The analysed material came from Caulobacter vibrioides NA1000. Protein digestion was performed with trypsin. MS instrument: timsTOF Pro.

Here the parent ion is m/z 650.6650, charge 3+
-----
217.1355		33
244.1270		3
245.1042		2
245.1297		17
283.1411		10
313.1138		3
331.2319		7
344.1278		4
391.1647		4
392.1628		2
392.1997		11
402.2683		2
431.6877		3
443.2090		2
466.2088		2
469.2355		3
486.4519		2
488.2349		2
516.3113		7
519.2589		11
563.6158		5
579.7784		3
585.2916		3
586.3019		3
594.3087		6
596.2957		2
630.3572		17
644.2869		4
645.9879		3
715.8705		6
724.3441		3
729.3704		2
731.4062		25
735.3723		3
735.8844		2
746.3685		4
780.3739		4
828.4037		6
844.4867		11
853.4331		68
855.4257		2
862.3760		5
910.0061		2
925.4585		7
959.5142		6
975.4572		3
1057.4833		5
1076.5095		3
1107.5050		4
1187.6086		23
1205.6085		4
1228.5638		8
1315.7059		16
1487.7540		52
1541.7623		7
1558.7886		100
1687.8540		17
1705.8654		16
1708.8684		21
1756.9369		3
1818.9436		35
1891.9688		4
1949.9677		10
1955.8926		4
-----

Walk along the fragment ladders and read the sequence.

For precursor m/z 650.6650 and charge 3+: neutral mass 1948.973 Da.

Take water plus a proton (19.018) as the start and read the y series from the C-terminus:
y(n) 331.2319: +312.2141 = tentatively R + R
y(n) 402.2683: +71.0364 = A
y(n) 516.3113: +114.0430 = N
y(n) 630.3572: +114.0459 = N
y(n) 731.4062: +101.0490 = T
y(n) 844.4867: +113.0805 = L/I
y(n) 959.5142: +115.0275 = D
y(n) 1187.6086: +228.0944 = perhaps D + L/I, or E + V, or M + P, or N + N (order unknown)
y(n) 1315.7059: +128.0973 = K
y(n) 1487.7540: +172.0481 = perhaps D + G (order unknown)
y(n) 1558.7886: +71.0346 = A
y(n) 1705.8654: +147.0768 = F
y(n) 1818.9436: +113.0782 = L/I
From the end of the y ladder to the whole peptide (MH+): 131.04 = M

From a start of one proton (1.007), the b ions read from the N-terminal end:
b2 245.1297: +244.1224 = perhaps F + P, or L/I + M (order unknown)
b3 392.1997: +147.0700 = F

Reading, N- to C-terminus: MLFA<172.0481>K<228.0944>DLTNNA<312.2141> (unresolved stretches are given as masses). L stands for leucine or isoleucine, which have the same mass.

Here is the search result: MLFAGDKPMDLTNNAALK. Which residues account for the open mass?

172.0481 Da is GD, whose residues add up to 172.048.
228.0944 Da is PM, whose residues add up to 228.093.
312.2141 Da is ALK, whose residues add up to 312.216.
The whole peptide comes to 1948.975 Da, against 1948.973 measured.

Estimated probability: 99%
Peaks accounted for: 331.2319 y3, 402.2683 y4, 516.3113 y5, 630.3572 y6, 731.4062 y7, 844.4867 y8, 959.5142 y9, 1187.6086 y11, 594.3087 y11^2, 1315.7059 y12, 715.8705 y13^2, 1487.7540 y14, 1558.7886 y15, 1705.8654 y16, 853.4331 y16^2, 1818.9436 y17, 245.1297 b2, 392.1997 b3, 735.3723 y14-18^2, 1541.7623 y15-17, 1687.8540 y16-18, 217.1355 a2, 244.1270 int(DK), 344.1278 int(PMD)